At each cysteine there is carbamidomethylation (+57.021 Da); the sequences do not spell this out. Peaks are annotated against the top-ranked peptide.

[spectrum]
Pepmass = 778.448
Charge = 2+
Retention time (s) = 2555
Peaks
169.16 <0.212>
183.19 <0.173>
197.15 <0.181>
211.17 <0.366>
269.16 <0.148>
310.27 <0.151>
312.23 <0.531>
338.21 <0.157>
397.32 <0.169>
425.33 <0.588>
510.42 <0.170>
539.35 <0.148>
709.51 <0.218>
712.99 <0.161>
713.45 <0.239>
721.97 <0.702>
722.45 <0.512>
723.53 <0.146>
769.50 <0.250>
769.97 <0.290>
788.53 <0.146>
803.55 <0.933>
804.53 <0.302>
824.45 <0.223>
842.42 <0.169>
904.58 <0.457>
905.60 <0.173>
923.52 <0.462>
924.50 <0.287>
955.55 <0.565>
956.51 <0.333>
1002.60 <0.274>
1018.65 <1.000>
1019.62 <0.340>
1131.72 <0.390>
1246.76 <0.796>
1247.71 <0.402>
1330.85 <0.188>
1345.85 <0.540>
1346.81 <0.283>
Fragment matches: 803.55 -> y7 | 904.58 -> y8 | 1018.65 -> y9 | 1131.72 -> y10 | 1246.76 -> y11 | 1345.85 -> y12 | 721.97 -> y13(2+) | 211.17 -> b2 | 310.27 -> b3 | 425.33 -> b4 | 712.99 -> y13-H2O(2+) | 183.19 -> a2 | 397.32 -> a4 | 510.42 -> a5 | 769.50 -> precursor-H2O(2+) | 804.53 -> y7 M+1 | 905.60 -> y8 M+1 | 1019.62 -> y9 M+1 | 1247.71 -> y11 M+1 | 1346.81 -> y12 M+1
Call: IPVDLNTPIFAISR
How sure: 99%
Formula: C72H118N18O20
Share of listed intensity explained: 61%
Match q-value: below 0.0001
Observed mass: 1554.881 Da

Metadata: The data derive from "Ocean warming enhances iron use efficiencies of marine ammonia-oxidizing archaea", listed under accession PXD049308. Source species: Nitrosopumilus maritimus SCM1. Recorded for this sample: strain: SCM1; material: whole cells; medium: trace metal clean medium with 1 mM ammonia. Cleaved with trypsin. The mass spectrometer was Orbitrap Fusion. Expect fragment mass errors of up to 0.5 m/z.